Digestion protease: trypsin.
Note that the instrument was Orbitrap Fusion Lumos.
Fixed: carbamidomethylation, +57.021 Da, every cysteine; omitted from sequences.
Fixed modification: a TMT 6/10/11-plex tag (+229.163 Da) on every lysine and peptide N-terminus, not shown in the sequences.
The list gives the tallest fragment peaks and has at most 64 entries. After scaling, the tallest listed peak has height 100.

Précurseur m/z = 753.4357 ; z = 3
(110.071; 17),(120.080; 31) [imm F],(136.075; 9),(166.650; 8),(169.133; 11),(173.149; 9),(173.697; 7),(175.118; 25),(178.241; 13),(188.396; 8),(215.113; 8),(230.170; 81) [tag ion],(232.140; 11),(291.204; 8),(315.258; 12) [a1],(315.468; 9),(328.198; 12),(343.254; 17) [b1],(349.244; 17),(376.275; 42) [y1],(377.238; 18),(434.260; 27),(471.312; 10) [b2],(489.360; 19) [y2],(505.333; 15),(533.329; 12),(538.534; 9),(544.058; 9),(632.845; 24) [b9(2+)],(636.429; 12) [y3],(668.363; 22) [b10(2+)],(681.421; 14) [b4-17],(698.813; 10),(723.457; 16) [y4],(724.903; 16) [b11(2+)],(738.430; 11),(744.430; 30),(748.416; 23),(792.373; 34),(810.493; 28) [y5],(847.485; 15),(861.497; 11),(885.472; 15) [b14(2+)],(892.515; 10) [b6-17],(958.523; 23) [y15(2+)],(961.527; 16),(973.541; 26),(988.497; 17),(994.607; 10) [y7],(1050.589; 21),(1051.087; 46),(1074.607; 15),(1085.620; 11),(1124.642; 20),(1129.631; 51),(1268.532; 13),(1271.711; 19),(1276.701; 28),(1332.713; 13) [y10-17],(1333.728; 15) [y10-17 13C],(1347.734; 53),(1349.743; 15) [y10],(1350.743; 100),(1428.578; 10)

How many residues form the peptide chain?
The peptide is 16 residues long.

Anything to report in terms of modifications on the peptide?
No.

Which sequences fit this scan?
IQARPNPEEALSSFLK
How sure: firm
Other possibilities: n/a

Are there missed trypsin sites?
None were missed.